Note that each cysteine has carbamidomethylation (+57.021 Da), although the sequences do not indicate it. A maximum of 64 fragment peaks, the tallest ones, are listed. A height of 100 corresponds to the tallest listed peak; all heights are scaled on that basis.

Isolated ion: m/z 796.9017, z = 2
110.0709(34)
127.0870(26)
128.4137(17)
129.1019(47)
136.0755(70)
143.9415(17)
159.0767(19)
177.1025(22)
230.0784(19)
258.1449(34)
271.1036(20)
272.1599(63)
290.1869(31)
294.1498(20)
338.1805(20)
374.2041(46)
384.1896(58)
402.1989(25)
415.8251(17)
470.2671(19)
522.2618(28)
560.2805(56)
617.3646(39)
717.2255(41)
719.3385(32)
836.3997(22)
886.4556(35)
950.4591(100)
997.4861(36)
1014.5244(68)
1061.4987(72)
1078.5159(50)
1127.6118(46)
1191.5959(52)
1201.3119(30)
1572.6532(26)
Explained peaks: 129.1019 (y1-H2O) | 258.1449 (int SGL) | 271.1036 (b4-H2O) | 294.1498 (y2) | 374.2041 (a5) | 384.1896 (b5-H2O) | 402.1989 (b5) | 522.2618 (y4) | 950.4591 (y8) | 1014.5244 (y9-CH4SO) | 1061.4987 (y9-NH3) | 1078.5159 (y9) | 1127.6118 (y10-CH4SO) | 1191.5959 (y10)
Peptide candidates:
#1 GSSGLLQNSNLDLM(+15.99)K, strong
PTMs: oxidation on M14
Elemental formula: C65H113N19O25S
Calculated mass: 1591.7876 Da
Precursor error: +0.8 ppm
Explained intensity: 49%
Bonds covered: 5 of 14
Observed mass: 1591.789 Da
Stretches of unproven order: G1-L5, N8-L11, D12-L13, M14-K15

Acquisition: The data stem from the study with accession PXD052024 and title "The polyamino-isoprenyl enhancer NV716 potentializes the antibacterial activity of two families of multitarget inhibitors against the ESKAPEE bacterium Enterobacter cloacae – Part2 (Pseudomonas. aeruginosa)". Biological source: Pseudomonas aeruginosa BWHPSA046. Sample conditions: strain: PAO1; material: total cell lysate; extract: streptavidin enrichment of desthiobiotin-clicked proteins. Protease: trypsin. Spectrometer: Q Exactive Plus. The software merged each recognised isotope cluster into one peak at charge 1.